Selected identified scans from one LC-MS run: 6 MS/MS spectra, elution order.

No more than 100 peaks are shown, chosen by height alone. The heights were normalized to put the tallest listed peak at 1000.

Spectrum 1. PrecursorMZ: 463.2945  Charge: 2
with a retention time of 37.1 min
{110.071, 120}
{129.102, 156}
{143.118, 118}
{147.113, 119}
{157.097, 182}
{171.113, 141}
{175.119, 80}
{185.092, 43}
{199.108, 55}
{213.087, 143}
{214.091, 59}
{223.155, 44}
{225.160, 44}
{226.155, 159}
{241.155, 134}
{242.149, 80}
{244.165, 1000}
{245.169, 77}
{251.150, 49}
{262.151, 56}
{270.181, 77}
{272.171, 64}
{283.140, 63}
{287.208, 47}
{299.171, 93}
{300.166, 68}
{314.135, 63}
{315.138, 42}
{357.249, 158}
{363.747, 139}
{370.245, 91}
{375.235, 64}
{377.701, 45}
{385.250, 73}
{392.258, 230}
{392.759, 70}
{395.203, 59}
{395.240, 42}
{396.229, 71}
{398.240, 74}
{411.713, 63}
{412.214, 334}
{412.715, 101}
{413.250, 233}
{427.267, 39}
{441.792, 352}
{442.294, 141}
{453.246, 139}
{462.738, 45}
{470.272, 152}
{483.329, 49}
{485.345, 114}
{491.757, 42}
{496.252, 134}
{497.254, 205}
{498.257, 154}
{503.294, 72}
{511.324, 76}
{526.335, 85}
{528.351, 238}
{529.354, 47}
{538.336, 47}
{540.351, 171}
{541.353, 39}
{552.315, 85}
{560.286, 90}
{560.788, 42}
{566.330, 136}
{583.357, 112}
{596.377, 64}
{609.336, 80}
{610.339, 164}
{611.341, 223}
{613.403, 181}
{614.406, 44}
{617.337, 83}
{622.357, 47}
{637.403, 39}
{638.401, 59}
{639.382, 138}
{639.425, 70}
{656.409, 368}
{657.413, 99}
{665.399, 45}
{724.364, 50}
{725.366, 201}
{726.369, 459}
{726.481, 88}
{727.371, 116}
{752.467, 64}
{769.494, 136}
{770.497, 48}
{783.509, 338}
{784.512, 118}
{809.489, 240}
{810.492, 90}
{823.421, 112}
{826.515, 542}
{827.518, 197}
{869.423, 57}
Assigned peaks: 147.113 y1, 244.165 y2, 357.249 y3, 528.351 y4, 656.409 y5, 769.494 y6, 385.250 y6 2+, 826.515 y7, 157.097 b2, 270.181 b3, 398.240 b4, 226.155 y2-H2O, 511.324 y4-NH3, 639.382 y5-NH3, 752.467 y6-NH3, 809.489 y7-NH3, 552.315 b5-NH3, 665.399 b6-NH3, 129.102 a2, 370.245 a4, 299.171 int. GLQ, 413.250 int. LQK[+43.0058], 470.272 int. GLQK[+43.0058], 526.335 int. LQK[+43.0058]I, 245.169 y2 iso1, 529.354 y4 iso1, 657.413 y5 iso1, 770.497 y6 iso1, 810.492 y7-NH3 iso1, 827.518 y7 iso1
Proposed sequence: VGLQK[+43.0058]IPK
Confidence: strong
Modified residues: carbamylation on K5
Elemental formula: C42H76N12O11
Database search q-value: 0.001
Protein: Chondroadherin (CHAD, O15335)
Protein's organism: Homo sapiens
Neutral mass: 924.574 Da

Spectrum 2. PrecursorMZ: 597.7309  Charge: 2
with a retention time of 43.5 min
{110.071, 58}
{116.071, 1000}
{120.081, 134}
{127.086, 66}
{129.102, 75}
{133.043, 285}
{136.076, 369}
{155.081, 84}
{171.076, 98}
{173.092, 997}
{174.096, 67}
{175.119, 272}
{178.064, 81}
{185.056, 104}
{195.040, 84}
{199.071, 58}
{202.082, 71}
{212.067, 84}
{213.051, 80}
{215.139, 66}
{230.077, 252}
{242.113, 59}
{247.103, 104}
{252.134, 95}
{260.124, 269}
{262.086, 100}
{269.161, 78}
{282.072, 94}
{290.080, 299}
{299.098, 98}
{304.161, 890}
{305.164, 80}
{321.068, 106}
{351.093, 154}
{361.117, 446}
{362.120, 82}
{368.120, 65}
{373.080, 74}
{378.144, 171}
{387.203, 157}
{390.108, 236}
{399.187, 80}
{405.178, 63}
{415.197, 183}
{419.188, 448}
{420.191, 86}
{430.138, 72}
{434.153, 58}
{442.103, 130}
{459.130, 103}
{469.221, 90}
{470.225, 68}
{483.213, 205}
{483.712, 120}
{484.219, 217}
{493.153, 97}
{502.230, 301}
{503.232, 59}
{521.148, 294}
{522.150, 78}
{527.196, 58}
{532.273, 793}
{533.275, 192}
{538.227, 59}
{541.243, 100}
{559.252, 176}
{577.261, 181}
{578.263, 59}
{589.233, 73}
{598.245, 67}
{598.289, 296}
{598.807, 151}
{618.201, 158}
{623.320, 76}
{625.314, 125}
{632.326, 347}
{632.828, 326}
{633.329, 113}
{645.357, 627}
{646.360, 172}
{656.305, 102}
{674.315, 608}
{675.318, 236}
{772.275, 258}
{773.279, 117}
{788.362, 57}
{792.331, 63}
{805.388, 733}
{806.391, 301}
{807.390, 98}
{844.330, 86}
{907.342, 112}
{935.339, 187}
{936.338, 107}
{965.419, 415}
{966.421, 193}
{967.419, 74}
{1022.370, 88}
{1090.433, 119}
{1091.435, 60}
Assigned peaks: 116.071 y1, 173.092 y2, 260.124 y3, 577.261 y6, 674.315 y7, 290.080 b2, 361.117 b3, 521.148 b4, 618.201 b5, 772.275 b7, 935.339 b8, 1022.370 b9, 155.081 y2-H2O, 242.113 y3-H2O, 405.178 y4-H2O, 559.252 y6-H2O, 656.305 y7-H2O, 133.043 a1, 262.086 a2, 493.153 a4, 907.342 a8, 252.134 int. PPG, 415.197 int. PPGY, 502.230 int. PPGYS, 136.076 immonium Y, 174.096 y2 iso1, 362.120 b3 iso1, 503.232 int. PPGYS iso1, 522.150 b4 iso1, 578.263 y6 iso1, 675.318 y7 iso1, 773.279 b7 iso1, 936.338 b8 iso1
Proposed sequence: C[+57.0215]EAC[+57.0215]PPGYSGP
Confidence: very strong
Modified residues: carbamidomethylation on C1 and carbamidomethylation on C4
Elemental formula: C49H71N13O18S2
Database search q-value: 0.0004
Protein: Cartilage oligomeric matrix protein (COMP, P49747)
Protein's organism: Homo sapiens
Neutral mass: 1193.447 Da

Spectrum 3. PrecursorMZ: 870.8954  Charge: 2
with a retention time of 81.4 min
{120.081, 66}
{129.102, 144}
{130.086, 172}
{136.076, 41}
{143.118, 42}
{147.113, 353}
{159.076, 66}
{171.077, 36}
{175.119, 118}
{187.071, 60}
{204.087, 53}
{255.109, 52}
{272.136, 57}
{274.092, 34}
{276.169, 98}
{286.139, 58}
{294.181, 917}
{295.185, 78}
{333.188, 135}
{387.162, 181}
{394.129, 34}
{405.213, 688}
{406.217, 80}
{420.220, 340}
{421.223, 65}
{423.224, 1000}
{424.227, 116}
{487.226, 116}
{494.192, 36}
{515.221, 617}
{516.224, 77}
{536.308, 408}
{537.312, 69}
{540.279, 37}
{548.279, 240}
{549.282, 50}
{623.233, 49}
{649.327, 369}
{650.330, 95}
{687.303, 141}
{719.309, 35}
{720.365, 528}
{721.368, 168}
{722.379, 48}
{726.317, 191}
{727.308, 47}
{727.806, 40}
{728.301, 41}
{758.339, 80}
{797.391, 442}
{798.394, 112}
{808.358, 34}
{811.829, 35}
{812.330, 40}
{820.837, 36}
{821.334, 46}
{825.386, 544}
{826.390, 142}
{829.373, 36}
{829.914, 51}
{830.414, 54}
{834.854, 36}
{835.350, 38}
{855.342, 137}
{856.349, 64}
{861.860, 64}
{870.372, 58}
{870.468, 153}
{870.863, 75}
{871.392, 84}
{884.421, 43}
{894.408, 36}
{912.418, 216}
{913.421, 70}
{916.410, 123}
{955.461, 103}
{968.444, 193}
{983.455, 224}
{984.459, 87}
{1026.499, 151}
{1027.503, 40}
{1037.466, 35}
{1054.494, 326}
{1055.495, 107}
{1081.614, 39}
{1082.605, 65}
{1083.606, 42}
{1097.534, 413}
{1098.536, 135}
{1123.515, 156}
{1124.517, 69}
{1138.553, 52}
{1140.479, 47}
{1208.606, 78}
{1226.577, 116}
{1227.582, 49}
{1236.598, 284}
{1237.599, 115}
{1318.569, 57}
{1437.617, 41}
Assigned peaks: 147.113 y1, 294.181 y2, 423.224 y3, 536.308 y4, 687.303 y5, 758.339 y6, 829.373 y7, 916.410 y8, 1226.577 y11, 272.136 b2, 387.162 b3, 515.221 b4, 726.317 b6, 825.386 b7, 912.418 b8, 983.455 b9, 1054.494 b10, 1318.569 b12, 129.102 y1-H2O, 130.086 y1-NH3, 276.169 y2-H2O, 405.213 y3-H2O, 255.109 b2-NH3, 808.358 b7-NH3, 894.408 b8-H2O, 1037.466 b10-NH3, 487.226 a4, 797.391 a7, 884.421 a8, 955.461 a9, 1026.499 a10, 159.076 int. SA, 394.129 int. C[+47.9847]LE, 540.279 int. PNVSAA, 120.081 immonium F, 295.185 y2 iso1, 406.217 y3-H2O iso1, 424.227 y3 iso1, 516.224 b4 iso1, 537.312 y4 iso1, 798.394 a7 iso1, 826.390 b7 iso1, 913.421 b8 iso1, 984.459 b9 iso1, 1027.503 a10 iso1, 1055.495 b10 iso1, 1227.582 y11 iso1
Proposed sequence: DRDQPNVSAAC[+47.9847]LEFK
Confidence: strong
Modified residues: trioxidation on C11
Elemental formula: C71H113N21O28S
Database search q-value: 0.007
Protein: Cartilage intermediate layer protein 1 (CILP, O75339)
Protein's organism: Homo sapiens
Neutral mass: 1739.776 Da

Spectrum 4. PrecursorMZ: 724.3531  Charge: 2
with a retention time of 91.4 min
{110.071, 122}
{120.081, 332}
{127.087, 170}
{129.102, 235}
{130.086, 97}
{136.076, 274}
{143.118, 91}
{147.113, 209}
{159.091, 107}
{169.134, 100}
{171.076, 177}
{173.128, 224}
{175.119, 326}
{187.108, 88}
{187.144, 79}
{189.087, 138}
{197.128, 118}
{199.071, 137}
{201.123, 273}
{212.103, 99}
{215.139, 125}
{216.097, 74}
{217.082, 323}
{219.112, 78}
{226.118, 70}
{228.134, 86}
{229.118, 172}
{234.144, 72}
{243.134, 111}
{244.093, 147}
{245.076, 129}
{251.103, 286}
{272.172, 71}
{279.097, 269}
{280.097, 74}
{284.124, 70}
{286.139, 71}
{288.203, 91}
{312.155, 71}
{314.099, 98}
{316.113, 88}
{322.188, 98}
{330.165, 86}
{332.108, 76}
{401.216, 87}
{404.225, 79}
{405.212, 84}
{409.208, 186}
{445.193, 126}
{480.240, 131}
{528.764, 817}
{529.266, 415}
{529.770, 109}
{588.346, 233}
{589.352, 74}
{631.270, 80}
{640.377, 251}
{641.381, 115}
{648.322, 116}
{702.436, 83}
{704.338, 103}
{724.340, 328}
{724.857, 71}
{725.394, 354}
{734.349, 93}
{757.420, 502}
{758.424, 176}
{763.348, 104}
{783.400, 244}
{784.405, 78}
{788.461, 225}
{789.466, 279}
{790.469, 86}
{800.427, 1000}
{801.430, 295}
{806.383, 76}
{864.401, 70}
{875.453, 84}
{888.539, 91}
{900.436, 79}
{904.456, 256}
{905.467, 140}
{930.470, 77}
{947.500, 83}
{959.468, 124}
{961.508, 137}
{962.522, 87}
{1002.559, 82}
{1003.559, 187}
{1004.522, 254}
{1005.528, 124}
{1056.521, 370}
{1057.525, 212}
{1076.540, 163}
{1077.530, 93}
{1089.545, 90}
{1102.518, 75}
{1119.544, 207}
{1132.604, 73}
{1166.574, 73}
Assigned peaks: 147.113 y1, 734.349 y6, 904.456 y8, 201.123 b2, 330.165 b3, 445.193 b4, 900.436 b9, 129.102 y1-H2O, 130.086 y1-NH3, 312.155 b3-H2O, 173.128 a2, 159.091 immonium W, 905.467 y8 iso1
Proposed sequence: SLEDVGLADSQWK
Confidence: strong
Modified residues: none
Elemental formula: C63H98N16O23
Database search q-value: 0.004
Protein: Thrombospondin-2 (THBS2, P35442)
Protein's organism: Homo sapiens
Neutral mass: 1446.692 Da

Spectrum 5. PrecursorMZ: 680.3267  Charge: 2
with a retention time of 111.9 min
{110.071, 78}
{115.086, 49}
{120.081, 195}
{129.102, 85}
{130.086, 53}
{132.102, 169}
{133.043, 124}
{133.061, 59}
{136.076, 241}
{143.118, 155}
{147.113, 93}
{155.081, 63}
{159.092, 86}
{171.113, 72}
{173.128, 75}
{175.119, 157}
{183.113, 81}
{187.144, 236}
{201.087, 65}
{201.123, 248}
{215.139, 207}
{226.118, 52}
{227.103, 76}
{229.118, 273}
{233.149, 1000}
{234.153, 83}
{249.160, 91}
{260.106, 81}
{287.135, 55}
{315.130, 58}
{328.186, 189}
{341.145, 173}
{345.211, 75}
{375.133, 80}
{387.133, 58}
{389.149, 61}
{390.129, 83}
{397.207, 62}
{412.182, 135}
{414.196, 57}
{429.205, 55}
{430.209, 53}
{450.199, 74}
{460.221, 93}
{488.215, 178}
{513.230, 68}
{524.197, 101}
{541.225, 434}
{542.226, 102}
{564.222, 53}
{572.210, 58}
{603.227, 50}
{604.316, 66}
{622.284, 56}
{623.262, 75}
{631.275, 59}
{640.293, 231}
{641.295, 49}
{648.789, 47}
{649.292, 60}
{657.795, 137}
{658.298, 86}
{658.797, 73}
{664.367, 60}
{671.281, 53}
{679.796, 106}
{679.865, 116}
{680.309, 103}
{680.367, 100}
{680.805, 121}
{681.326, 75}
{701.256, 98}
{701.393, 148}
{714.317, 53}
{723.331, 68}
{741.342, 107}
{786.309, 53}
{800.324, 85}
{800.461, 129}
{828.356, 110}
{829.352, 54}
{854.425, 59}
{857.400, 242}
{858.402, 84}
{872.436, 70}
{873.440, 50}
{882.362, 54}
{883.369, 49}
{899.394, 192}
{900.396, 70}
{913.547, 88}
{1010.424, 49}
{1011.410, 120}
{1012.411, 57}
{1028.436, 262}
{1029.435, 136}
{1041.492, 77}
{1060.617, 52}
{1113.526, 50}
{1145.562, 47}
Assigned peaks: 132.102 y1, 233.149 y2, 872.436 y8, 229.118 b2, 328.186 b3, 488.215 b4, 714.317 b6, 828.356 b7, 899.394 b8, 1028.436 b9, 215.139 y2-H2O, 854.425 y8-H2O, 1113.526 y10-H2O, 882.362 b8-NH3, 1010.424 b9-H2O, 1011.410 b9-NH3, 201.123 a2, 460.221 a4, 315.130 int. ENA, 341.145 int. PEN, 375.133 int. DVC[+57.0215], 387.133 int. C[+57.0215]PE, 412.182 int. PENA, 414.196 int. NAEV, 541.225 int. PENAE, 640.293 int. PENAEV, 133.043 immonium C(cam), 234.153 y2 iso1, 542.226 int. PENAE iso1, 641.295 int. PENAEV iso1, 829.352 b7 iso1, 873.440 y8 iso1, 883.369 b8-NH3 iso1, 900.396 b8 iso1, 1012.411 b9-NH3 iso1, 1029.435 b9 iso1
Proposed sequence: IDVC[+57.0215]PENAEVTL
Confidence: very strong
Modified residues: carbamidomethylation on C4
Elemental formula: C57H94N14O22S
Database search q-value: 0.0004
Neutral mass: 1358.639 Da

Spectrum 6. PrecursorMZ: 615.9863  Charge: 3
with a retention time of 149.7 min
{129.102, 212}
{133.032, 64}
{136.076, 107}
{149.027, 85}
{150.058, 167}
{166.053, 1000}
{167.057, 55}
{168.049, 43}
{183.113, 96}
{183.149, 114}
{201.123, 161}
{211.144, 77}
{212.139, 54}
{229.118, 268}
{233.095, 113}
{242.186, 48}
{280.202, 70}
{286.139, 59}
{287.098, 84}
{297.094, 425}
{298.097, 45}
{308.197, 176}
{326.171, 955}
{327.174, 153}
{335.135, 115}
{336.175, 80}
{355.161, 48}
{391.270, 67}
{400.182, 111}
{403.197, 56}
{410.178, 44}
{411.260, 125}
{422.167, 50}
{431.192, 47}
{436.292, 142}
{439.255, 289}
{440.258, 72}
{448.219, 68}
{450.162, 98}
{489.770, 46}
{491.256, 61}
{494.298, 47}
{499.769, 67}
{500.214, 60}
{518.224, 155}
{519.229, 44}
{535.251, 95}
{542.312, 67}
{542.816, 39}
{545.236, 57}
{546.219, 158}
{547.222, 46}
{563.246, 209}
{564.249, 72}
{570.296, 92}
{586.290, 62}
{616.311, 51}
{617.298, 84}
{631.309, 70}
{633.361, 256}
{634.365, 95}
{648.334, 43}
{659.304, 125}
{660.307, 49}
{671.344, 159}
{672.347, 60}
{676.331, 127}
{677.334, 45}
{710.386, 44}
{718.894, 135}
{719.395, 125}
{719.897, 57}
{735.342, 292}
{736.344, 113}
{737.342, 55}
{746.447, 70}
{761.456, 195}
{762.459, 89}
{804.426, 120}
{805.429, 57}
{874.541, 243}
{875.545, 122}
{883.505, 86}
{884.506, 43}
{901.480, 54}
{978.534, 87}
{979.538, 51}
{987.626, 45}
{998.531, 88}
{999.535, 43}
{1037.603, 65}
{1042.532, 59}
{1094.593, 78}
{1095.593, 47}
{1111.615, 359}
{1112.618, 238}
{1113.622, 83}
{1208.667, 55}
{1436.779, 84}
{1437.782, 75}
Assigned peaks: 166.053 y1, 297.094 y2, 410.178 y3, 735.342 y6, 1042.532 y9, 229.118 b2, 286.139 b3, 400.182 b4, 563.246 b5, 676.331 b6, 804.426 b7, 901.480 b8, 998.531 b9, 499.769 b9 2+, 1111.615 b10, 1208.667 b11, 1436.779 b13, 718.894 b13 2+, 233.095 y2-CH4SO, 671.344 y6-CH4SO, 978.534 y9-CH4SO, 545.236 b5-H2O, 546.219 b5-NH3, 659.304 b6-NH3, 491.256 b9-NH3 2+, 1094.593 b10-NH3, 710.386 b13-NH3 2+, 201.123 a2, 535.251 a5, 648.334 a6, 183.149 int. PI-CO, 211.144 int. PI, 242.186 int. LK, 287.098 int. DGN, 308.197 int. PPI, 326.171 int. PLD, 335.135 int. GNY, 436.292 int. LKPP, 439.255 int. IPLD, 448.219 int. GNYL, 450.162 int. DGNY, 570.296 int. PLDLM, 633.361 int. PPIPLD, 136.076 immonium Y, 167.057 y1 iso1, 298.097 y2 iso1, 327.174 int. PLD iso1, 440.258 int. IPLD iso1, 547.222 b5-NH3 iso1, 564.249 b5 iso1, 634.365 int. PPIPLD iso1, 660.307 b6-NH3 iso1, 672.347 y6-CH4SO iso1, 677.334 b6 iso1, 719.395 b13 2+ iso1, 719.897 b13 2+ iso2, 736.344 y6 iso1, 737.342 y6 iso2, 805.429 b7 iso1, 979.538 y9-CH4SO iso1, 999.535 b9 iso1, 1095.593 b10-NH3 iso1, 1112.618 b10 iso1, 1113.622 b10 iso2, 1437.782 b13 iso1
Proposed sequence: LDGNYLKPPIPLDLMM[+15.9949]
Confidence: strong
Modified residues: oxidation on M16
Elemental formula: C84H136N18O24S2
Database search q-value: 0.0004
Protein: Prolargin (PRELP, P51888)
Protein's organism: Homo sapiens
Neutral mass: 1844.937 Da

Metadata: Species: Homo sapiens. Spatial proteomics of human lumbar intervertebral discs from a young and an aged cadaver, sampling 11 locations (outer and inner annulus fibrosus, nucleus pulposus and transition zone) across three disc levels to build a reference proteome and describe age-related changes. Experimental condition: material: intervertebral disc; extract: 4M guanidine hydrochloride extract, tryptic peptides; fraction: high pH reversed-phase fraction 2. enzyme=trypsin. Fragmentation by HCD; spectra measured on Orbitrap Fusion Lumos.